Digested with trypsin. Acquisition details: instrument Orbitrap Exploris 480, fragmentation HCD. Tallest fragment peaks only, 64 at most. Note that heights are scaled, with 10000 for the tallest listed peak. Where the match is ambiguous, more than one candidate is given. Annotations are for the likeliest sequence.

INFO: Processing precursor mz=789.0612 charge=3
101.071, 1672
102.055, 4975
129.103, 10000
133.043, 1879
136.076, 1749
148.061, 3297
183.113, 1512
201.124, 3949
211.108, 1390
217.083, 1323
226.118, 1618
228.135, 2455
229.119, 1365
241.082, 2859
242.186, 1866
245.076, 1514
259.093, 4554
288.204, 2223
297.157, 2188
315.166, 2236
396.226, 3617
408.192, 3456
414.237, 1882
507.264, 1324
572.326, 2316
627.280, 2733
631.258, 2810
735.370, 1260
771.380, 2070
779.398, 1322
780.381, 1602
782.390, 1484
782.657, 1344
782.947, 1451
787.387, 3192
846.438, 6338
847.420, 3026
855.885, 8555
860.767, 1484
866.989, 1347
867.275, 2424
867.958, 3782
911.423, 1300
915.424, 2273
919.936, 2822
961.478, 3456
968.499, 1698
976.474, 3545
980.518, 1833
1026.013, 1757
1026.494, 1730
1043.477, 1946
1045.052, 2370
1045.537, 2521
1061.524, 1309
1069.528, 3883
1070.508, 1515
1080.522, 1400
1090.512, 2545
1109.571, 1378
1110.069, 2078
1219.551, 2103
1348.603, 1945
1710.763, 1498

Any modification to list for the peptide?
No reportable modification.

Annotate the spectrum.
148.061 y1, 631.258 y5, 915.424 y7, 1043.477 y8, 1710.763 y14, 855.885 y14²⁺, 919.936 y15²⁺, 976.474 y16²⁺, 1026.013 y17²⁺, 1069.528 y18²⁺, 228.135 b3, 315.166 b4, 414.237 b5, 867.958 b16²⁺, 980.518 b18²⁺, 1045.052 b19²⁺, 1109.571 b20²⁺, 259.093 y2-H2O, 911.423 y15-NH3²⁺, 297.157 b4-H2O, 396.226 b5-H2O, 101.071 imm(Q), 102.055 imm(E), 1110.069 b20²⁺+i

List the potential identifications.
GGLSVIKPPTDEQQQRPQEEE
Assignment confidence: near certain, 99%
Competing matches: none

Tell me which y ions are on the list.
y1, y5, y7, y8, y14, y15, y16, y17 and y18.